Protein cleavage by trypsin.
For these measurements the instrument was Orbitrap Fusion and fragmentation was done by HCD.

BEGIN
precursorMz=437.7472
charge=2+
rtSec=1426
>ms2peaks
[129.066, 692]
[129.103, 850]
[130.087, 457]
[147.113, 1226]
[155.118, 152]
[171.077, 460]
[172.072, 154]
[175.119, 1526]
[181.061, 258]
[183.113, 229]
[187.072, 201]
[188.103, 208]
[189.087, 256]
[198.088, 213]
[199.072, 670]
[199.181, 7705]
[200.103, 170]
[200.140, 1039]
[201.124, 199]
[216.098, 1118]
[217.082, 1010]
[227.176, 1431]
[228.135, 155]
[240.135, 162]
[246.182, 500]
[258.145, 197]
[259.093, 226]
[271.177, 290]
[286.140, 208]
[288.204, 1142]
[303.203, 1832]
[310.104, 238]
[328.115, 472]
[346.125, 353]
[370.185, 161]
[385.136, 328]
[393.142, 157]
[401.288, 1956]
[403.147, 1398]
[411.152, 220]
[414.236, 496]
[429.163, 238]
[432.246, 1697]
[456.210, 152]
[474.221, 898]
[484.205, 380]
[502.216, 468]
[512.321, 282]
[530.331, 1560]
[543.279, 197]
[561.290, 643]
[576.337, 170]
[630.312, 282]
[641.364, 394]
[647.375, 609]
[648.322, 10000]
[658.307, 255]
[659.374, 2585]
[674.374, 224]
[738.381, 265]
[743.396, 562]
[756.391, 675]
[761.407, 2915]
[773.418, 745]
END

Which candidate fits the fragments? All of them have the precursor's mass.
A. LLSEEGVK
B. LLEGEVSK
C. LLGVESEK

A, i.e. LLSEEGVK.

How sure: confident
Identified fragments: y1-H2O (129.10) | y1-NH3 (130.09) | y1 (147.11) | LS-H2O internal (183.11) | EG internal (187.07) | SE-CO internal (189.09) | SE-H2O internal (199.07) | a2 (199.18) | LS internal (201.12) | SE internal (217.08) | b2 (227.18) | y2 (246.18) | EE internal (259.09) | EGV internal (286.14) | y3 (303.20) | SEE-H2O internal (328.12) | SEE internal (346.13) | SEEG internal (403.15) | y4-H2O (414.24) | y4 (432.25) | y5-H2O (543.28) | y5 (561.29) | y6-H2O (630.31) | y6 (648.32) | y7-H2O (743.40) | y7 (761.41)